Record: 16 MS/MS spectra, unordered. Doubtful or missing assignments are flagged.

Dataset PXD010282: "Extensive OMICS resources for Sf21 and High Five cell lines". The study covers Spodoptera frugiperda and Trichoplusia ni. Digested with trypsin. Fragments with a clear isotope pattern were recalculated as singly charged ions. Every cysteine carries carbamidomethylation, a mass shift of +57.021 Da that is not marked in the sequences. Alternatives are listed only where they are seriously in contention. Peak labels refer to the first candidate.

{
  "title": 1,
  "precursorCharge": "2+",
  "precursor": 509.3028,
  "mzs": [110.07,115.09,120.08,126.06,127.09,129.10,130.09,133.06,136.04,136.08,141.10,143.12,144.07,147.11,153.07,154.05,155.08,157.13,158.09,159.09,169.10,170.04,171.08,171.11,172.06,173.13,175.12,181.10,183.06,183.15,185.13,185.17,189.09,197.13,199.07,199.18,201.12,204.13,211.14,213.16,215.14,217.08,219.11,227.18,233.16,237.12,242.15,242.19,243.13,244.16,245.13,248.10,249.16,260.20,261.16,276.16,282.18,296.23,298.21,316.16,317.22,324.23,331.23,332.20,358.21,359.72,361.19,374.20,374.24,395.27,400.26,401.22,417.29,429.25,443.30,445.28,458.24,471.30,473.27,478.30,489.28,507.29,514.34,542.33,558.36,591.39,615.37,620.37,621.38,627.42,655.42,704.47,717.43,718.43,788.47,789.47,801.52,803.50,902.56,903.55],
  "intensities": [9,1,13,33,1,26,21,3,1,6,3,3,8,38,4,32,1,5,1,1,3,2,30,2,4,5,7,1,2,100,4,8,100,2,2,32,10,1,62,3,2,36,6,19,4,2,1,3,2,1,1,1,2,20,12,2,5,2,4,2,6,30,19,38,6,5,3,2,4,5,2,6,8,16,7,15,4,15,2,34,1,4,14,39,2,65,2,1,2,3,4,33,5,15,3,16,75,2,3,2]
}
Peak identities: y1 = 147.11 | y2 = 260.20 | y3 = 331.23 | y4 = 478.30 | y5 = 591.39 | y6 = 704.47 | y7 = 801.52 | b2 = 217.08 | y1-H2O = 129.10 | y1-NH3 = 130.09 | y2-H2O = 242.19 | b2-H2O = 199.07 | a2 = 189.09 | int(PII) = 324.23 | int(IFA) = 332.20 | int(IIF) = 374.24 | int(IIFA) = 445.28 | int(PIIF) = 471.30 | int(PIIFA) = 542.33 | int(PIIFAI) = 655.42 | imm F = 120.08
Best candidate: SEPIIFAIK (98%)
Monoisotopic mass: 1016.5906 Da; Error: +0.4 ppm; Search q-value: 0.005

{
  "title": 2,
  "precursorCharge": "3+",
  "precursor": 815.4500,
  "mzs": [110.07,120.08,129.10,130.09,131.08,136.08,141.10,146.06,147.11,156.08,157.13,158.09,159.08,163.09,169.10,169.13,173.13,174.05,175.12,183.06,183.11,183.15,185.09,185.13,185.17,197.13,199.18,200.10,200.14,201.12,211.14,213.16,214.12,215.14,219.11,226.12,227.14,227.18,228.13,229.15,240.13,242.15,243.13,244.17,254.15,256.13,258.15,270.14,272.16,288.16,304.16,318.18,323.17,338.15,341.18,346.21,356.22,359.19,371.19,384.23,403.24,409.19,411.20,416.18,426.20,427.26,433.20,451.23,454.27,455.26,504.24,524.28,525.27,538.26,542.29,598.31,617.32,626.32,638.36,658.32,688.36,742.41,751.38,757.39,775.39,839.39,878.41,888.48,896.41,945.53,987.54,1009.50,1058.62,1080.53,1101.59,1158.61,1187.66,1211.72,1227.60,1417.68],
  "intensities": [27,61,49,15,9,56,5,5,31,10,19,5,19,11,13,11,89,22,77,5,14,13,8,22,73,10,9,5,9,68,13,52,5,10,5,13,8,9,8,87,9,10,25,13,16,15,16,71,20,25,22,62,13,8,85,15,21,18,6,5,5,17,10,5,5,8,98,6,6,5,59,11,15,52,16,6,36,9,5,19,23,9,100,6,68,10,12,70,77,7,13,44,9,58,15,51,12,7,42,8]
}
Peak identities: nothing assigned
Best candidate: no peptide assigned

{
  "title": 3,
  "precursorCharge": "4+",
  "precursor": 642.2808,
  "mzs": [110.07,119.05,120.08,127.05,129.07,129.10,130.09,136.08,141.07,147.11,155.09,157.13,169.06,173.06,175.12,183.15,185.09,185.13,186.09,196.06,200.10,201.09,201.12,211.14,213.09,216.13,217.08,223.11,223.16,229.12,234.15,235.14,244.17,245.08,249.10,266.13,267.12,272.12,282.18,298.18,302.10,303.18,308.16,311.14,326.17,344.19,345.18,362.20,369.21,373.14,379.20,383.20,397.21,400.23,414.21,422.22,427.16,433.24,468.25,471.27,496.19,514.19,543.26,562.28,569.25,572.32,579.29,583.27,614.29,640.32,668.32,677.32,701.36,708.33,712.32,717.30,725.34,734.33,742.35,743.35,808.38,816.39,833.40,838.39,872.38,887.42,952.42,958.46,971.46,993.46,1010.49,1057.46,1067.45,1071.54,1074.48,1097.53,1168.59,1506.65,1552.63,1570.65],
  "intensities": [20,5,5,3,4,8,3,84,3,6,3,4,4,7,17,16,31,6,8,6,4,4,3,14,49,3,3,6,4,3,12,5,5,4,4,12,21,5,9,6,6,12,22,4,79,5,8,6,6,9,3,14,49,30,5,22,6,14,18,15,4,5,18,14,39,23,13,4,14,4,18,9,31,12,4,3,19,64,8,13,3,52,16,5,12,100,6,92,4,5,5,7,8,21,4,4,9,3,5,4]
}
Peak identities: nothing assigned
Best candidate: none found

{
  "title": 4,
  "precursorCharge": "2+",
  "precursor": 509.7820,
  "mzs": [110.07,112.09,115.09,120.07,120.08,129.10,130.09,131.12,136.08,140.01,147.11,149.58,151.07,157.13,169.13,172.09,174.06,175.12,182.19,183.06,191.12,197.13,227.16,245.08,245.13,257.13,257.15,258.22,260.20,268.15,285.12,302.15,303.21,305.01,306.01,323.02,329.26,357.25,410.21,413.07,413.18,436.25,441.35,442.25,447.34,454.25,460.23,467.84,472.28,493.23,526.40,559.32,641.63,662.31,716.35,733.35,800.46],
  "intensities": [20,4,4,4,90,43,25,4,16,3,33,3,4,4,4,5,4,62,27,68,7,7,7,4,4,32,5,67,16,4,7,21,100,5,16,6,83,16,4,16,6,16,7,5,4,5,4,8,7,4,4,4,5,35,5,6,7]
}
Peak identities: y1 = 147.11 | y2 = 260.20 | y3 = 357.25 | y4 = 472.28 | y5 = 559.32 | y7 = 800.46 | b6 = 662.31 | y1-H2O = 129.10 | y1-NH3 = 130.09 | b4-H2O = 442.25 | a2 = 191.12 | imm F = 120.08
Best candidate: AFLQSDPLK (90%)
Monoisotopic mass: 1017.5495 Da; Error: -0.0 ppm; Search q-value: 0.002; From protein: cAMP-dependent protein kinase catalytic subunit-like (LOC113508440, A0A7E5X287)

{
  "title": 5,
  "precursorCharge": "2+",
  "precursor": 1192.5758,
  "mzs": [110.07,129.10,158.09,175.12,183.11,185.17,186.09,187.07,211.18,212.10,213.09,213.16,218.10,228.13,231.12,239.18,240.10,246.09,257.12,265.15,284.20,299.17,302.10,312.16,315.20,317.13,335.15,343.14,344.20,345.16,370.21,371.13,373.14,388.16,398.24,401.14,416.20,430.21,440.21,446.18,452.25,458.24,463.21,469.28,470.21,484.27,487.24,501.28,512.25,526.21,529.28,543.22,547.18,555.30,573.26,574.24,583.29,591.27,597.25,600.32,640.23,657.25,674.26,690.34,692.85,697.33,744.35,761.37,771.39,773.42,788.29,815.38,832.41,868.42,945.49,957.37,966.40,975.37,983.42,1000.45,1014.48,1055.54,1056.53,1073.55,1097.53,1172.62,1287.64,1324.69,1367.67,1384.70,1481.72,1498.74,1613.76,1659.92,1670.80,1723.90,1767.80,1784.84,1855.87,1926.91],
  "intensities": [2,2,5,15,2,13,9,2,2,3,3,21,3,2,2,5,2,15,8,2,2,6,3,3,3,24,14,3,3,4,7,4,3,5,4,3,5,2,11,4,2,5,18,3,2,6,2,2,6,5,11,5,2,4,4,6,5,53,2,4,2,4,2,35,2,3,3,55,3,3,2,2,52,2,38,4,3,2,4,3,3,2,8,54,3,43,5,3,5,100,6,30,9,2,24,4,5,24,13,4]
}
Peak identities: nothing assigned
Best candidate: no reliable match

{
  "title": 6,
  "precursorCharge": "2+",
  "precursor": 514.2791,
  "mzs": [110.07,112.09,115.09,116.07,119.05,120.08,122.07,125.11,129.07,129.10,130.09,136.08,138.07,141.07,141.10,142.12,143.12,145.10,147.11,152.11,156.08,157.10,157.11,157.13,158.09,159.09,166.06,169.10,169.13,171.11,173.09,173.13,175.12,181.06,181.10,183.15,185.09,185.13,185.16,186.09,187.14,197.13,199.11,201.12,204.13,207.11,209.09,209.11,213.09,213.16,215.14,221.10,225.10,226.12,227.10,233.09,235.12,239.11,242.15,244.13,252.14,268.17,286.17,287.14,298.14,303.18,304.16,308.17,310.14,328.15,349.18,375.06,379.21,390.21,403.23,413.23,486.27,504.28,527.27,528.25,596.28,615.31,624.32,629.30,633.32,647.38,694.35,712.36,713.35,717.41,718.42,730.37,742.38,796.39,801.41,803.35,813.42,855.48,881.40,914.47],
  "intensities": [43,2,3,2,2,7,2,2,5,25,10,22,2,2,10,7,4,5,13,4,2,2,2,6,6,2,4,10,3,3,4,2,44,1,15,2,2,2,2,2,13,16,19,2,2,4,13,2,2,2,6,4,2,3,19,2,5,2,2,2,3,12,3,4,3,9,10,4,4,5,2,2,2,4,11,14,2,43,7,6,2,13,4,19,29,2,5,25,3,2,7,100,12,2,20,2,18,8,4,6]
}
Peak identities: y1 = 175.12 | y3 = 413.23 | y4 = 528.25 | y5 = 629.30 | y6 = 742.38 | y7 = 813.42 | y8 = 914.47 | b2 = 215.14 | b3 = 286.17 | y1-H2O = 157.11 | y1-NH3 = 158.09 | y7-NH3 = 796.39 | b2-H2O = 197.13 | b3-H2O = 268.17 | a2 = 187.14 | imm H = 110.07 | imm R-NH3 = 112.09
Best candidate: LTALTDTHR (98%)
Monoisotopic mass: 1026.5458 Da; Error: -2.1 ppm; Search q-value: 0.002

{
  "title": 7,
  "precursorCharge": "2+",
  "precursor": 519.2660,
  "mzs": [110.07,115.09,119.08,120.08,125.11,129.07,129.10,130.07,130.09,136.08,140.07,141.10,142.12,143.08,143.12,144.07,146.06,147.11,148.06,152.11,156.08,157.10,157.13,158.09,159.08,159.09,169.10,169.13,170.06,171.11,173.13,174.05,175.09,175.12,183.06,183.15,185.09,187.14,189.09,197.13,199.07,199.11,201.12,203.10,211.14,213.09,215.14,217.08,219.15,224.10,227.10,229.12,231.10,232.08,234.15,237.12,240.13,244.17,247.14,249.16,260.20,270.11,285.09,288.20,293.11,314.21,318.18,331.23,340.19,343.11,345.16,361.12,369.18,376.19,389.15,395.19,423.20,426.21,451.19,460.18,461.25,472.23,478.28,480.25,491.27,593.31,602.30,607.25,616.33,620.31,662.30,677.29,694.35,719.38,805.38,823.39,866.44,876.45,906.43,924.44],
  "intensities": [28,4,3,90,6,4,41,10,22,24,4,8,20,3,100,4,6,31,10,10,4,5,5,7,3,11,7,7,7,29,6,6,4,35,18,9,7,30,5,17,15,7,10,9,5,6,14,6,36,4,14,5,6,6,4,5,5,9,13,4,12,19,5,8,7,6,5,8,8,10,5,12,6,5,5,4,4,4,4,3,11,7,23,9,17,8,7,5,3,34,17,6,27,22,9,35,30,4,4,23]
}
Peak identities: nothing assigned
Best candidate: no peptide assigned

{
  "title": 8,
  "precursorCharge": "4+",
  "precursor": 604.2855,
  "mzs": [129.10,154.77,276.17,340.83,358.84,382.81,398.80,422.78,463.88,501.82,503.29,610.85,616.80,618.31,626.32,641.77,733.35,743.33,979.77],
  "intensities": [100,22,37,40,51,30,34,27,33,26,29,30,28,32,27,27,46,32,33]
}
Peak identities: y2 = 276.17 | y4 = 503.29 | y8³⁺ = 340.83
Best candidate: KPGRFYGWSWECGYHLNTR (60%); KKPQEHTNNATESTNDDVQTR with an M+1 precursor (10%); something else (30%)
More than one sequence is compatible with the scan.

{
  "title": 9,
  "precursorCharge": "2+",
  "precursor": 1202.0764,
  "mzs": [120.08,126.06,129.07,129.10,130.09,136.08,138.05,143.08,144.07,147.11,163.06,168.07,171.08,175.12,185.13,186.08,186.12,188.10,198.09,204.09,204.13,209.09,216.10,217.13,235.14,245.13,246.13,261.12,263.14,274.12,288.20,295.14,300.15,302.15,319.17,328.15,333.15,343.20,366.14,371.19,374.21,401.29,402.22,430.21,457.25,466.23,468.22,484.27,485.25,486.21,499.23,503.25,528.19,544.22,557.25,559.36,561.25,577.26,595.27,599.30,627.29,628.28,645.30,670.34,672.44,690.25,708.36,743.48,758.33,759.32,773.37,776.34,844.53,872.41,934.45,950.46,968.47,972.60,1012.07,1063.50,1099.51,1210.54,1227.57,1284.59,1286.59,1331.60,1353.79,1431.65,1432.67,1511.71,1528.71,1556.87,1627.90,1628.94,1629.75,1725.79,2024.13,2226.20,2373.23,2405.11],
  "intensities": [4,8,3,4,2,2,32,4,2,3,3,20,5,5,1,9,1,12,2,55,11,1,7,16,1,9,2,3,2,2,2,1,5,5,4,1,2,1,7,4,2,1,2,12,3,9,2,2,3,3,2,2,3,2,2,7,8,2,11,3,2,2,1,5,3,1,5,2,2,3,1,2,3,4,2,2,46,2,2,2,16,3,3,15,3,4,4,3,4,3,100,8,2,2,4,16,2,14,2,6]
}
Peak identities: nothing assigned
Best candidate: unassigned

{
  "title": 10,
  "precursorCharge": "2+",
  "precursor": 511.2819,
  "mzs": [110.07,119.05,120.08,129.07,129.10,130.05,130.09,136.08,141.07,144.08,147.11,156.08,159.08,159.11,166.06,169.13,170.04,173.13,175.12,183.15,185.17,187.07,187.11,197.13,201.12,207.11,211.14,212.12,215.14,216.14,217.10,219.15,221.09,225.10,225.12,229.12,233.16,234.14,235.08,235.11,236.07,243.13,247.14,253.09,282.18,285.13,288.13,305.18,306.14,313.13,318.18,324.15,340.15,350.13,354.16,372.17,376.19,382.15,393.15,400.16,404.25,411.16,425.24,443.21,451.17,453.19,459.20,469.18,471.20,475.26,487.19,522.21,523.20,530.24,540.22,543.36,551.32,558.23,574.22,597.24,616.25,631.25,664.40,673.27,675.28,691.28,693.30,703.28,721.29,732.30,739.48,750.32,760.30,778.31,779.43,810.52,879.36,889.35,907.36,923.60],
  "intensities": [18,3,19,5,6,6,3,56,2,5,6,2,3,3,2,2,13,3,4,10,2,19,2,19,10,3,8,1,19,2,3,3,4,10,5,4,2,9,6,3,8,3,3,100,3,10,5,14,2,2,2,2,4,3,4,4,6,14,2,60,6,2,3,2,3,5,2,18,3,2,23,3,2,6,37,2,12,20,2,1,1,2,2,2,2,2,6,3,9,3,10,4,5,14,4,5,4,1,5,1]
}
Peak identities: y1 = 147.11 | y2 = 234.14 | y3 = 305.18 | y4 = 404.25 | y5 = 551.32 | y6 = 664.40 | y7 = 779.43 | b2 = 243.13 | y1-H2O = 129.10 | y1-NH3 = 130.09 | y2-H2O = 216.14 | b2-H2O = 225.12 | b3-H2O = 340.15 | a2 = 215.14 | imm F = 120.08
Best candidate: EIDIFVASK (90%)
Monoisotopic mass: 1020.5492 Da; Error: +0.1 ppm; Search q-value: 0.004; From protein: WD repeat-containing protein 74 (LOC118278637, A0A9R0E6D6)

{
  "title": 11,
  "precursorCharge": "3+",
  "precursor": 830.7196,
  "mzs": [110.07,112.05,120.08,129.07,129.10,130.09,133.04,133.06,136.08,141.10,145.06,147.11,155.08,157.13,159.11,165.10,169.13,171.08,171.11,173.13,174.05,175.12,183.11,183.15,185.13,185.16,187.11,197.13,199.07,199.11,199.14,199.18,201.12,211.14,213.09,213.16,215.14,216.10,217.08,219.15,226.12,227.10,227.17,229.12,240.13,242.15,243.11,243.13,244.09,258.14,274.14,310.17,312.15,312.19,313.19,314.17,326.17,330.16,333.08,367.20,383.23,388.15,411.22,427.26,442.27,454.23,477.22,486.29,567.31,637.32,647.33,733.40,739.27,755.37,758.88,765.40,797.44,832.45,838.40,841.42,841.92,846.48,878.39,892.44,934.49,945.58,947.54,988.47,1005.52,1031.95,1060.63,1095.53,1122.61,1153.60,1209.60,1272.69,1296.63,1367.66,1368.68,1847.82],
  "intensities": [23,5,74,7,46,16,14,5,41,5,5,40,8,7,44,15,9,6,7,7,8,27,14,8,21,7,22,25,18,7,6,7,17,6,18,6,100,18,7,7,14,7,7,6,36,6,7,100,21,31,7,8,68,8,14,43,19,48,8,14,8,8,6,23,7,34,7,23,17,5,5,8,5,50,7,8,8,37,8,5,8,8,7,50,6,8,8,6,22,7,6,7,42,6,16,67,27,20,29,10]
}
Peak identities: y1 = 147.11 | y2 = 310.17 | y3 = 367.20 | y4 = 454.23 | y5 = 567.31 | y7 = 755.37 | y8 = 892.44 | y9 = 1005.52 | y11 = 1209.60 | y12 = 1296.63 | y13 = 1367.66 | b2 = 243.13 | b3 = 330.16 | y1-H2O = 129.10 | y1-NH3 = 130.09 | b3-H2O = 312.15 | b4-H2O = 411.22 | a2 = 215.14 | int(GA) = 129.07 | int(SG) = 145.06 | int(SV-CO) = 159.11 | int(LS-CO) = 173.13 | int(LS-H2O) = 183.11 | int(SV) = 187.11 | int(ES-H2O) = 199.07 | int(LS) = 201.12 | int(SGA) = 216.10 | int(ES) = 217.08 | int(LSG-H2O) = 240.13 | int(AGD) = 244.09 | int(LSG) = 258.14 | int(SVS) = 274.14 | int(GDC) = 333.08 | imm H = 110.07 | imm F = 120.08 | imm C(cam) = 133.04 | imm Y = 136.08
Best candidate: IESVSGAGDCFASGFIHGMLSGYK (99%)
Monoisotopic mass: 2489.1355 Da; Error: +0.6 ppm; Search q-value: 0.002; From protein: Uncharacterized protein LOC118262358 (LOC118262358, A0A9R0DUM2)

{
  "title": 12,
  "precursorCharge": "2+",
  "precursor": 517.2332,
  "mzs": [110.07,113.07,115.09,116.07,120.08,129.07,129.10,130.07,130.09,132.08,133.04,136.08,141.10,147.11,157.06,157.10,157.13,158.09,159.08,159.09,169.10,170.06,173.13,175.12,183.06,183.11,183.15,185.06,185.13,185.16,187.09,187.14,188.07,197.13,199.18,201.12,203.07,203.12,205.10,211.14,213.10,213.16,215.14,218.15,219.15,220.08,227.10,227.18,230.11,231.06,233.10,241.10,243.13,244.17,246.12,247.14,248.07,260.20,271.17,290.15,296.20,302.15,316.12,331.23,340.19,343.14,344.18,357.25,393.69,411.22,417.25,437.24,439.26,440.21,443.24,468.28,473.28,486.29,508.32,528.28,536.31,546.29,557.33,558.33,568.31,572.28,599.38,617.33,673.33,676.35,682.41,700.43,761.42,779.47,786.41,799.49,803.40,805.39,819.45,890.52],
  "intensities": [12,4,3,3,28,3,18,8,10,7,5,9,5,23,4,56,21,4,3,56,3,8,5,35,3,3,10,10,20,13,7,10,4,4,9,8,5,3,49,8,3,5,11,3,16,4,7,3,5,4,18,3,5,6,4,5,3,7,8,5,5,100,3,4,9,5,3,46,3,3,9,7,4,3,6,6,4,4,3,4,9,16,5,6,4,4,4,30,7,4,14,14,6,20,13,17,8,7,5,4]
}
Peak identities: y1 = 175.12 | y3 = 417.25 | y4 = 546.29 | y5 = 617.33 | y6 = 803.40 | b2 = 231.06 | y1-NH3 = 158.09 | y4-H2O = 528.28 | y6-NH3²⁺ = 393.69 | a2 = 203.07 | imm W = 159.09
Best candidate: DDWAELER (80%); something else (20%)

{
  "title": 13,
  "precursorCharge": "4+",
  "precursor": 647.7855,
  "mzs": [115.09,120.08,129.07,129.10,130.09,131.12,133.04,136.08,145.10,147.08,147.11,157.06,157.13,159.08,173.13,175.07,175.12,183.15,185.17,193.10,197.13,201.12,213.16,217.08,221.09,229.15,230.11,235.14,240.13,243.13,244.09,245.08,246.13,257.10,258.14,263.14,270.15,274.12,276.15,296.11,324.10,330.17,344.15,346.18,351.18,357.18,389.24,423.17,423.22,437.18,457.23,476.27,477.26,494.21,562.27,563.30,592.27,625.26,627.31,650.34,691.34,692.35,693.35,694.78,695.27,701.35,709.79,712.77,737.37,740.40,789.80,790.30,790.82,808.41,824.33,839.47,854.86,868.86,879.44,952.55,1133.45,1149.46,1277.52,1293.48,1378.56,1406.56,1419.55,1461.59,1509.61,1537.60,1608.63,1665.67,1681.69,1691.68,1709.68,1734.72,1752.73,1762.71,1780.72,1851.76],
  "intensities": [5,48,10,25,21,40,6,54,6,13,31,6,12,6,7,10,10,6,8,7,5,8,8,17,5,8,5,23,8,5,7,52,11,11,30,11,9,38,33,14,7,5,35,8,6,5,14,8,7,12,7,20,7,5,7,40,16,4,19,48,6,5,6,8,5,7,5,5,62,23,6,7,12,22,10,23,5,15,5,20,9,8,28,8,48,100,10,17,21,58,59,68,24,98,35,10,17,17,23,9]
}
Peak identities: nothing assigned
Best candidate: not identified

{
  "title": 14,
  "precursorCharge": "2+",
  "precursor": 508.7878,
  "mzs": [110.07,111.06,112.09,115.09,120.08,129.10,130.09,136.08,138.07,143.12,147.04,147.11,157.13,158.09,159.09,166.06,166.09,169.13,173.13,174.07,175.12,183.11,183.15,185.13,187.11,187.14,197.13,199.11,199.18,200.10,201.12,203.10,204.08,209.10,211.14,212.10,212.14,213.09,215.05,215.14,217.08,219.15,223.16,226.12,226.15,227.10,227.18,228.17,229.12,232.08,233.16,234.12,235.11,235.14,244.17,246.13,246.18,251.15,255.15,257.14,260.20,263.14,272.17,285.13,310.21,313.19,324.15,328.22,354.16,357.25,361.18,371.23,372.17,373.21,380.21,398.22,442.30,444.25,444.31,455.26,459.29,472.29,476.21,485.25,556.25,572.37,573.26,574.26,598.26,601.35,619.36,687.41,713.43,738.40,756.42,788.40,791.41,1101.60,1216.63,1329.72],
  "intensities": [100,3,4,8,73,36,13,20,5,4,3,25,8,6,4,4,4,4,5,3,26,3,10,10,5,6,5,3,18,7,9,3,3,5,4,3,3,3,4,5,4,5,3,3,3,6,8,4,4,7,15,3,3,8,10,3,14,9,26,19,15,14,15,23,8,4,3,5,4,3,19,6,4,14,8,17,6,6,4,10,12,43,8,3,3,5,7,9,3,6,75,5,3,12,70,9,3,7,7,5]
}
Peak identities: y1 = 175.12 | y2 = 272.17 | y4 = 472.29 | y5 = 619.36 | y6 = 756.42 | b3 = 398.22 | b6²⁺ = 373.21 | y1-NH3 = 158.09 | y2-NH3 = 255.15 | y4-NH3 = 455.26 | y5-H2O = 601.35 | y6-H2O = 738.40 | b3-H2O = 380.21 | a2 = 233.16 | int(VP-CO) = 169.13 | int(TV-CO) = 173.13 | int(TV-H2O) = 183.11 | int(VP) = 197.13 | int(TV) = 201.12 | int(LH-CO) = 223.16 | int(LH) = 251.15 | int(HF-CO) = 257.14 | int(HF) = 285.13 | int(HFTV) = 485.25 | imm H = 110.07 | imm R-NH3 = 112.09 | imm F = 120.08
Best candidate: FLHFTVPR (90%)
Monoisotopic mass: 1015.5603 Da; Error: +0.7 ppm; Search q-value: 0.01

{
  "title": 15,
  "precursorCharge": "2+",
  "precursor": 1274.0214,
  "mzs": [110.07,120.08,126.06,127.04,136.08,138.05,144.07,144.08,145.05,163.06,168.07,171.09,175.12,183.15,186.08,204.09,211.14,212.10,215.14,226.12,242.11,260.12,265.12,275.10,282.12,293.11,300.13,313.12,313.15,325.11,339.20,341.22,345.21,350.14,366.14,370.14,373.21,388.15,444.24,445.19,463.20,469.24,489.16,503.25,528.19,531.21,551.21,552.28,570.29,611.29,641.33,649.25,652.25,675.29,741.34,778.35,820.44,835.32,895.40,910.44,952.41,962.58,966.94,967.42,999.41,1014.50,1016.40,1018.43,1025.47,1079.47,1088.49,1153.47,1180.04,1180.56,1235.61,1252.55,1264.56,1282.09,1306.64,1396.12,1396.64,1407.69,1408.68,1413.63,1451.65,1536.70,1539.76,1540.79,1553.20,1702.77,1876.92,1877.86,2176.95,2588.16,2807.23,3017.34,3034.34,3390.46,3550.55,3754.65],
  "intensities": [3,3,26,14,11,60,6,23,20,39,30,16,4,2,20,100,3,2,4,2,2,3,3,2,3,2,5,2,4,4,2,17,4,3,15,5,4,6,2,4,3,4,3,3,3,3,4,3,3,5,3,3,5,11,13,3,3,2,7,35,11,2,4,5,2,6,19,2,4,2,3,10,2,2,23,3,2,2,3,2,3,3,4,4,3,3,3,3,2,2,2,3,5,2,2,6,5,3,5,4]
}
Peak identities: nothing assigned
Best candidate: no confident match

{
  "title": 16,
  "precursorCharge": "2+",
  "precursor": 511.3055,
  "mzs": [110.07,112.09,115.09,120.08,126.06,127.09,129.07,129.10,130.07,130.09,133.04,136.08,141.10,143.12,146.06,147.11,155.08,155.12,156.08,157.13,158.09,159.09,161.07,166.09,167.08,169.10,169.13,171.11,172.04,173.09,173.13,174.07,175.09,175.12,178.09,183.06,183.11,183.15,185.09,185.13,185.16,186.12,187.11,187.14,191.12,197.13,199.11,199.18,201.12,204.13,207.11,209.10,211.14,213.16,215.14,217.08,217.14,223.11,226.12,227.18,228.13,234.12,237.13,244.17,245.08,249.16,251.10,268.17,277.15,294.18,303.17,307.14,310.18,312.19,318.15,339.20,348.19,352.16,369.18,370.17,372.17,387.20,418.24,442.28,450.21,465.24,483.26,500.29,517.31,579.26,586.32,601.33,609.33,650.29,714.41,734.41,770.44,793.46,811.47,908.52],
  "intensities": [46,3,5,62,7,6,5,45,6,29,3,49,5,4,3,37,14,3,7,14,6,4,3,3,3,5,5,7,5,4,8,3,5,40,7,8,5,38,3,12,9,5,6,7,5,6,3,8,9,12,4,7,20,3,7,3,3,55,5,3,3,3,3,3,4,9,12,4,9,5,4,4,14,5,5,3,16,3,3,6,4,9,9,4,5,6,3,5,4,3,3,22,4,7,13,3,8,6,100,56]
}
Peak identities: y1 = 175.12 | y3 = 387.20 | y4 = 500.29 | y5 = 601.33 | y6 = 714.41 | y7 = 811.47 | y8 = 908.52 | b2 = 211.14 | y1-NH3 = 158.09 | y3-NH3 = 370.17 | y4-NH3 = 483.26 | y7-H2O = 793.46 | a2 = 183.15 | int(PLT-H2O) = 294.18 | int(PLT) = 312.19 | imm R-NH3 = 112.09
Best candidate: IPPLTLPDR (99%)
Monoisotopic mass: 1020.5968 Da; Error: -0.3 ppm; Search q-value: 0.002